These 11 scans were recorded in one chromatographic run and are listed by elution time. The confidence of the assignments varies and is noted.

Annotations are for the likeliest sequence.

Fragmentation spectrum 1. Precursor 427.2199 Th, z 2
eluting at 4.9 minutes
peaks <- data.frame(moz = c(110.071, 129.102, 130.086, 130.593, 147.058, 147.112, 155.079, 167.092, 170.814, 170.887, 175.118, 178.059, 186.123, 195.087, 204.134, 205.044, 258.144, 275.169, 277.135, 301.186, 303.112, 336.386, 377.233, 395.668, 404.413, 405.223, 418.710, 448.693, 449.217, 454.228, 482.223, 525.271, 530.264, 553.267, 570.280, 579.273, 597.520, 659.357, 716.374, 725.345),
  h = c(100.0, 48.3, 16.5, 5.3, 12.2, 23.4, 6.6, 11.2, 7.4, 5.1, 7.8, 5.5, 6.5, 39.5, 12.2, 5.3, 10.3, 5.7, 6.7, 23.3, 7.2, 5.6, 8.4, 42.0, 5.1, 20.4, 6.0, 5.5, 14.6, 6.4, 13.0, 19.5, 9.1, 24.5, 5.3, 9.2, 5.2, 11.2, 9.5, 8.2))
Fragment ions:
ion	m/z
y1	147.11
y2	275.17
y3	449.22
y5	659.36
y6	716.37
b2	195.09
b4	405.22
b5	579.27
y1-H2O	129.10
y1-NH3	130.09
y2-NH3	258.14
a2	167.09
precursor-NH3^2	418.71
internal GP	155.08
internal C[+71.0371]Q	303.11
H immonium	110.07
Sequences that fit:
#1 HGPIC[+71.0371]QK - good

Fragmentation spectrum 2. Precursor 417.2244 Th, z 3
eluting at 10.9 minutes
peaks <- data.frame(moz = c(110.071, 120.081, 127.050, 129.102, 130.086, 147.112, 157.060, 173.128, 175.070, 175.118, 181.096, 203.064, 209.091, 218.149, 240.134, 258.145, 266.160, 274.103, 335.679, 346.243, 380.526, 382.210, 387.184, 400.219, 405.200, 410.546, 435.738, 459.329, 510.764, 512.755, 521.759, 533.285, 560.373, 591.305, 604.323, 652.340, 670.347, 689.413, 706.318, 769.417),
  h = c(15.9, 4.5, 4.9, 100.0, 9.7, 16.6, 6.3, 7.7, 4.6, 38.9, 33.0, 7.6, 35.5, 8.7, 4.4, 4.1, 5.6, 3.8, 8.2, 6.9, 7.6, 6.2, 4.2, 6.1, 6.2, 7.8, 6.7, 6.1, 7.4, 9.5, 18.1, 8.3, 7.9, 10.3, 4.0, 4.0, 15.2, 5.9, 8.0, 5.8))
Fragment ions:
ion	m/z
y1	147.11
y2	218.15
y3	346.24
y4	459.33
y5	560.37
y6	689.41
y9^2	510.76
y1-H2O	129.10
y1-NH3	130.09
Sequences that fit:
#1 TKSDEETLKAK - good
Bond coverage: 7 of 10

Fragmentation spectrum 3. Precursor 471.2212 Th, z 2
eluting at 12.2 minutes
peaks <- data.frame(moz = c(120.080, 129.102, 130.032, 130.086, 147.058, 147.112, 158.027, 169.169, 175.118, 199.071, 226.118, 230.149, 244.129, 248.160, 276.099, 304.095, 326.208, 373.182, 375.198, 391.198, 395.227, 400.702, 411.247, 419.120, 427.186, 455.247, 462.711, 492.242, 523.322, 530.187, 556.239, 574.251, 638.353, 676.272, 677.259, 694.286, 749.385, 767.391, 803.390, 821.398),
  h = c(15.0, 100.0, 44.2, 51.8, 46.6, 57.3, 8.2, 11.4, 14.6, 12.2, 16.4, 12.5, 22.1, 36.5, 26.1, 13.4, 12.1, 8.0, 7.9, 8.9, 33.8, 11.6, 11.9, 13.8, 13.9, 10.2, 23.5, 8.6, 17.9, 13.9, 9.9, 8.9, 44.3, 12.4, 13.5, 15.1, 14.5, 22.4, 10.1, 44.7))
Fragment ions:
ion	m/z
y1	147.11
y2	248.16
y3	395.23
y4	523.32
y5	638.35
y6	767.39
b2	304.10
b3	419.12
b5	694.29
y1-H2O	129.10
y1-NH3	130.09
y2-H2O	230.15
y6-H2O	749.39
b4-NH3	530.19
b5-H2O	676.27
b5-NH3	677.26
a1	147.06
a2	276.10
precursor-NH3^2	462.71
internal DK	244.13
internal DKF	391.20
internal DKFT	492.24
F immonium	120.08
Sequences that fit:
#1 C[+71.0371]EDKFTK - good

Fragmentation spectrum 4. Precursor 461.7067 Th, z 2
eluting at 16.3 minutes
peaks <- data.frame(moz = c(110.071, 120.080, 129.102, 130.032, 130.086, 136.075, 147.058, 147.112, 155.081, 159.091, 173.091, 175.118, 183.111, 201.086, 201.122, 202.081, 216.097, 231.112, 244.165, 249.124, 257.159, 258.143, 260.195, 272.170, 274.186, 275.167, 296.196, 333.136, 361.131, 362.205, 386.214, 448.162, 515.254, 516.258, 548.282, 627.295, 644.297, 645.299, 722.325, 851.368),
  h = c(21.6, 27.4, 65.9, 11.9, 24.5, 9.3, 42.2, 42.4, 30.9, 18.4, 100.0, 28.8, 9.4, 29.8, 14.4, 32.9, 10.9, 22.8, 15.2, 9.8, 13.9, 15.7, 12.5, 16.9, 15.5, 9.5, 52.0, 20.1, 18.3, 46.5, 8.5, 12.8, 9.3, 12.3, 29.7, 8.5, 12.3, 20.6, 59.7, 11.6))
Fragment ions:
ion	m/z
y1	147.11
y2	275.17
y3	362.21
y4	548.28
y5	722.33
y6	851.37
b2	201.09
y1-H2O	129.10
y1-NH3	130.09
y2-H2O	257.16
y2-NH3	258.14
a2	173.09
internal C[+71.0371]WS	448.16
W immonium	159.09
Sequences that fit:
#1 AEC[+71.0371]WSQK - good

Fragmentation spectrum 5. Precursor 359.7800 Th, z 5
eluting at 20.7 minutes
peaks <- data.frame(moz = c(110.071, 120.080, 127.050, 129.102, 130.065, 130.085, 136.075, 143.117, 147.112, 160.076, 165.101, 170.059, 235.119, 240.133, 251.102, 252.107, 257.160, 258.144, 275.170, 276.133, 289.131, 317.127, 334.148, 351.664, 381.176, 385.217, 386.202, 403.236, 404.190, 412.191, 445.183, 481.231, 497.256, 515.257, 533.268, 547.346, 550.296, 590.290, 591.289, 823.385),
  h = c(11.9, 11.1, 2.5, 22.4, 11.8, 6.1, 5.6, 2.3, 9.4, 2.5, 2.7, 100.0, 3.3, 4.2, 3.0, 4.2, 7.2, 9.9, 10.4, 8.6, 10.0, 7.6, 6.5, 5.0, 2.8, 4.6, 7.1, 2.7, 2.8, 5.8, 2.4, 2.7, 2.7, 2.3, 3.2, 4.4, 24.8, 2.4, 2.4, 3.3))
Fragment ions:
ion	m/z
y4	497.26
y7	823.39
y7^2	412.19
H immonium	110.07
F immonium	120.08
Sequences that fit:
#1 VPSAPHFVHPNDHANR - tentative

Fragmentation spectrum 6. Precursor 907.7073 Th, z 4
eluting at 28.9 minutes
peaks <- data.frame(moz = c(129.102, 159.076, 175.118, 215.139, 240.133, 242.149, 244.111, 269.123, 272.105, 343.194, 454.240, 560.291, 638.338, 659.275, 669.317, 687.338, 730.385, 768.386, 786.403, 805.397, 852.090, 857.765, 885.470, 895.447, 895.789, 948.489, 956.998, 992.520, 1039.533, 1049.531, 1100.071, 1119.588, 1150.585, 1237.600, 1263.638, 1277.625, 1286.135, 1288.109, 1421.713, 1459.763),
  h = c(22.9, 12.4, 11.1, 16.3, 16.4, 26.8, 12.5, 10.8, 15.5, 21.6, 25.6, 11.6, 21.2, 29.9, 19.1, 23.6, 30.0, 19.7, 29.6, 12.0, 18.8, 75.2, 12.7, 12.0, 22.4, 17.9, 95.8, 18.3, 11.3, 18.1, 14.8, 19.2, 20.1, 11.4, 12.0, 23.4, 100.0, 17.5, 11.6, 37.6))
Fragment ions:
ion	m/z
y8	885.47
y10	1119.59
y10^2	560.29
y12	1263.64
y14	1459.76
y14^2	730.39
y19^2	957.00
y19^3	638.34
y20^2	992.52
y21^2	1049.53
y22^2	1100.07
y23^2	1150.59
y24^2	1237.60
y25^2	1286.14
y25^3	857.77
y26^3	895.45
b3	242.15
b4	343.19
b8	687.34
b9	786.40
b30^2	1421.71
y1-H2O	129.10
y19-NH3^2	948.49
y25-NH3^2	1277.63
b8-H2O	669.32
b9-H2O	768.39
b12-H2O	1039.53
internal TG	159.08
internal LT	215.14
internal PC[+71.0371]-CO	244.11
internal PGN	269.12
internal PC[+71.0371]	272.11
internal PGNGK	454.24
internal PC[+71.0371]TTNA	659.28
y26^3 13C	895.79
Sequences that fit:
#1 GALTGGTEVSALPC[+71.0371]TTNAPGNGKPVGSPHVVTSHQSK - good

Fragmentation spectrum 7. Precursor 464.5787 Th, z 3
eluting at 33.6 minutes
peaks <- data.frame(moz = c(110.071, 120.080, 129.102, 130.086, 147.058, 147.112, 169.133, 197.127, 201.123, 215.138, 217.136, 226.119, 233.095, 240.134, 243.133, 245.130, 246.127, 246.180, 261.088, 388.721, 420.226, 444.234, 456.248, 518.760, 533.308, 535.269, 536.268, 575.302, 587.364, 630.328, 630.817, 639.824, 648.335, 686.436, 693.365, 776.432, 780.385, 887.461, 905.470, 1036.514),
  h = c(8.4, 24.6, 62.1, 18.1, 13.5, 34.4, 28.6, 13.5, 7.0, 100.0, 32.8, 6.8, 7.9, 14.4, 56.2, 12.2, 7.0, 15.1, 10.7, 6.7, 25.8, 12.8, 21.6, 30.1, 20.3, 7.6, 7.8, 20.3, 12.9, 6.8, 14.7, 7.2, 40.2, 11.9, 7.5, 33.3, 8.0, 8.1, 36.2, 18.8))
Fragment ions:
ion	m/z
y1	147.11
y2	246.18
y3	420.23
y4	533.31
y5	648.34
y6	776.43
y6^2	388.72
y7	905.47
y8	1036.51
y8^2	518.76
y9^2	575.30
y10^2	639.82
b2	243.13
y1-H2O	129.10
y1-NH3	130.09
y5-H2O	630.33
y7-H2O	887.46
y7-H2O^2	444.23
y10-H2O^2	630.82
a2	215.14
internal LM-CO	217.14
internal ME-CO	233.10
internal LM	245.13
internal ME	261.09
Sequences that fit:
#1 LELMEKDLC[+71.0371]VK - good

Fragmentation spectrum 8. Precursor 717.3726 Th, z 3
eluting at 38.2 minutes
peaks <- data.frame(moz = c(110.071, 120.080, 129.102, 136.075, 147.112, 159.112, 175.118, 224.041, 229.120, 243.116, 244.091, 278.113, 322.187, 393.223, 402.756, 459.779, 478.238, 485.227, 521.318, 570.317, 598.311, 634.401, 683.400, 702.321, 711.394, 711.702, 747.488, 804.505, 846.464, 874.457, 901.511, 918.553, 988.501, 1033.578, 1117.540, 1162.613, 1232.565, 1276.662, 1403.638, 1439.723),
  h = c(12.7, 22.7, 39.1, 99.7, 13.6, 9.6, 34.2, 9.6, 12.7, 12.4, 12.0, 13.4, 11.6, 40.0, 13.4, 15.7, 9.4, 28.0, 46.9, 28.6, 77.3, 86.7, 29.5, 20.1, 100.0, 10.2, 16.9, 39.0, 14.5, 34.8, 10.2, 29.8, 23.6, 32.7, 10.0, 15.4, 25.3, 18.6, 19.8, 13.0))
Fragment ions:
ion	m/z
y1	175.12
y2	322.19
y3	393.22
y4	521.32
y5	634.40
y6	747.49
y7	804.51
y7^2	402.76
y8	918.55
y8^2	459.78
y9	1033.58
y10	1162.61
y11	1276.66
y12	1439.72
b4	485.23
b4^2	243.12
b5	598.31
b6	711.39
b7	874.46
b8	988.50
b9	1117.54
b10	1232.57
b12	1403.64
b12^2	702.32
a5	570.32
a6	683.40
a7	846.46
precursor-NH3^3	711.70
internal NE	244.09
internal YN	278.11
F immonium	120.08
Y immonium	136.08
Sequences that fit:
#1 RGPC[+71.0371]IIYNEDNGIIKAFR - good

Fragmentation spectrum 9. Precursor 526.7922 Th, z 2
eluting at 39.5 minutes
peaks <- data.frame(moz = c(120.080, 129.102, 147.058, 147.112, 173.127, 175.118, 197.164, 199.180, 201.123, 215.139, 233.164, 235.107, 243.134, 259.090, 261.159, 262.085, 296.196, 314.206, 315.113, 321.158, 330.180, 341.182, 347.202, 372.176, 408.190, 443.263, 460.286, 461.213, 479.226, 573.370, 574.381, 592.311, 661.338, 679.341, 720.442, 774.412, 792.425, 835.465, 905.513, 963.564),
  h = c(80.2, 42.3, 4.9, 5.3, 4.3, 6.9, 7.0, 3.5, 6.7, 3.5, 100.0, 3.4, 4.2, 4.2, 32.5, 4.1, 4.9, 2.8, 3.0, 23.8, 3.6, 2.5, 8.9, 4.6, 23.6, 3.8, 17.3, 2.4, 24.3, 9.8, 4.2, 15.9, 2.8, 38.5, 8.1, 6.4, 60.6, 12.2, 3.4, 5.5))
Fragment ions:
ion	m/z
y1	147.11
y2	321.16
y3	408.19
y4	479.23
y5	592.31
y6	679.34
y7	792.43
y8	905.51
b2	261.16
y1-H2O	129.10
y4-H2O	461.21
y6-H2O	661.34
y7-H2O	774.41
b4-H2O	443.26
a2	233.16
internal LS-CO	173.13
internal LS	201.12
internal SC[+71.0371]	262.09
internal ILS-H2O	296.20
internal ILS	314.21
F immonium	120.08
Sequences that fit:
#1 FILSLASC[+71.0371]K - good
Apparently also in the isolation window: KIEEIKDFLLTAR [z=3] - y1 175.12, y3 347.20, y4 460.29, y5 573.37, y6 720.44, y7 835.47, y8 963.56

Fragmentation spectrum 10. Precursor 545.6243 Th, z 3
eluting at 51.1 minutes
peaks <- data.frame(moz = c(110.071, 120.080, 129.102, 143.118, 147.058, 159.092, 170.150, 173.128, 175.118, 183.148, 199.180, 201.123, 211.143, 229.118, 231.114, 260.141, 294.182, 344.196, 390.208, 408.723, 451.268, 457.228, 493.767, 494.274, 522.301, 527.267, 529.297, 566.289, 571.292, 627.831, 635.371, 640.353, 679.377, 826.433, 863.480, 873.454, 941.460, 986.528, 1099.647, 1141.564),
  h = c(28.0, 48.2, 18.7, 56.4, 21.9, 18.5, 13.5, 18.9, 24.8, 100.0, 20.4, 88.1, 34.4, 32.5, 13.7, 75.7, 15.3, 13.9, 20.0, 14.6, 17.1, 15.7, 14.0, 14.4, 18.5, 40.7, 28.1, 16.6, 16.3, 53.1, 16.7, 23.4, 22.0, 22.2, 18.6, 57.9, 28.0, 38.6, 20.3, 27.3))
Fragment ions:
ion	m/z
y1	175.12
y3	451.27
y4	566.29
y5	679.38
y6^2	408.72
y7	873.45
y8	986.53
y8^2	493.77
y9	1099.65
a1	147.06
a2	260.14
H immonium	110.07
F immonium	120.08
Sequences that fit:
#1 C[+71.0371]LFTLLGHLDYIR - good

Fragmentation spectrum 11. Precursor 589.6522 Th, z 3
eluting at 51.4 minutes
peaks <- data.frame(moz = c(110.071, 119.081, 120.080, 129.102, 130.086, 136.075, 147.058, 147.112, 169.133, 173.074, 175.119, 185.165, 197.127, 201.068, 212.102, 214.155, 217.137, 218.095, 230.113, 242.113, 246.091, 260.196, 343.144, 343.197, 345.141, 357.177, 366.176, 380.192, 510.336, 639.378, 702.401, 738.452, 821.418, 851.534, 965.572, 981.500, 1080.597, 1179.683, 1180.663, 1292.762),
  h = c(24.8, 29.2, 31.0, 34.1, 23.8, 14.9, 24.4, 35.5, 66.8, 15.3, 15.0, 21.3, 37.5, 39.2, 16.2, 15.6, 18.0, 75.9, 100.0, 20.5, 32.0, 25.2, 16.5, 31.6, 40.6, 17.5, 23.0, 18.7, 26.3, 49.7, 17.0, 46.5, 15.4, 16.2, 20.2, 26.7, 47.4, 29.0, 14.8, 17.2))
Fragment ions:
ion	m/z
y1	147.11
y2	260.20
y4	510.34
y5	639.38
y6	738.45
y7	851.53
y8	965.57
y9	1080.60
y10	1179.68
y11	1292.76
b2	246.09
y1-H2O	129.10
y1-NH3	130.09
y12-NH3^2	702.40
a2	218.10
internal TQ-H2O	212.10
internal TQ	230.11
internal TQL	343.20
internal VEH	366.18
internal EHI	380.19
H immonium	110.07
Sequences that fit:
#1 AC[+71.0371]TQLVDNLVEHILK - good

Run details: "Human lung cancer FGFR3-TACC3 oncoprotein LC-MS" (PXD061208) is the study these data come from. Source species: Homo sapiens. The study looks for interaction partners that may mediate oncogenesis driven by the FGFR3-TACC3 fusion in lung cancer. FLAG immunoprecipitates from A549 cells expressing FGFR3 or one of two FGFR3-TACC3 fusion variants (FTS, FTL) were analysed by label-free quantitative proteomics. Enzymatic digestion was performed using trypsin. Fragmentation by HCD; spectra measured on Orbitrap Exploris 480.